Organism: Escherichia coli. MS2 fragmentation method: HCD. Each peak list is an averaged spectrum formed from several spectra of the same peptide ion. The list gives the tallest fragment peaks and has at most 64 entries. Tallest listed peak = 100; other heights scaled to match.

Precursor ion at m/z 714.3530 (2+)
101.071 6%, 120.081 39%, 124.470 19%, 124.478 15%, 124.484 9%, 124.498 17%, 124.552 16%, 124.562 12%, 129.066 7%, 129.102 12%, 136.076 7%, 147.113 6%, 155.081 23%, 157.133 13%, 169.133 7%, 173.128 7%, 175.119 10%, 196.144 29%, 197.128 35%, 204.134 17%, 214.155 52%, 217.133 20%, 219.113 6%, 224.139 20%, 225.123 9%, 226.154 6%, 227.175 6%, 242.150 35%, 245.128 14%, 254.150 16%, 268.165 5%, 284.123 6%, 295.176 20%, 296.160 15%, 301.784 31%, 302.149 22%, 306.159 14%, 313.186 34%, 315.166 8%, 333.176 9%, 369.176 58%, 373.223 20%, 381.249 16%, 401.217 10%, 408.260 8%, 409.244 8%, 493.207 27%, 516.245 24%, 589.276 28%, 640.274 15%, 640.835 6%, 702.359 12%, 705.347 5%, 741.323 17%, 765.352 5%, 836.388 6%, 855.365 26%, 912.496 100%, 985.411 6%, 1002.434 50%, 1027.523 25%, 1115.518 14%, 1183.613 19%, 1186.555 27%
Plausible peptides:
- QLAIFNTFC(+57.02)EGK, very strong, 99%
Modified residues: carbamidomethylation on C9; Monoisotopic mass: 1426.6915 Da; Bonds covered: 10 of 11
What each peak is:
101.071 6% a1+, 120.081 39% immonium F, 124.470 19% ?, 124.478 15% ?, 124.484 9% ?, 124.498 17% ?, 124.552 16% ?, 124.562 12% ?, 129.066 7% ?, 129.102 12% y1-H2O+, 136.076 7% ?, 147.113 6% y1+, 155.081 23% ?, 157.133 13% ?, 169.133 7% ?, 173.128 7% ?, 175.119 10% ?, 196.144 29% ?, 197.128 35% ?, 204.134 17% y2+, 214.155 52% a2+, 217.133 20% ?, 219.113 6% ?, 224.139 20% b2-H2O+, 225.123 9% b2-NH3+, 226.154 6% ?, 227.175 6% ?, 242.150 35% b2+, 245.128 14% ?, 254.150 16% ?, 268.165 5% ?, 284.123 6% ?, 295.176 20% b3-H2O+, 296.160 15% b3-NH3+, 301.784 31% ?, 302.149 22% ?, 306.159 14% ?, 313.186 34% b3+, 315.166 8% y3-H2O+, 333.176 9% y3+, 369.176 58% ?, 373.223 20% ?, 381.249 16% ?, 401.217 10% ?, 408.260 8% b4-H2O+, 409.244 8% b4-NH3+, 493.207 27% y4+, 516.245 24% ?, 589.276 28% ?, 640.274 15% y5+, 640.835 6% ?, 702.359 12% ?, 705.347 5% prec-H2O++, 741.323 17% y6+, 765.352 5% ?, 836.388 6% ?, 855.365 26% y7+, 912.496 100% ?, 985.411 6% y8-NH3+, 1002.434 50% y8+, 1027.523 25% ?, 1115.518 14% y9+, 1183.613 19% ?, 1186.555 27% y10+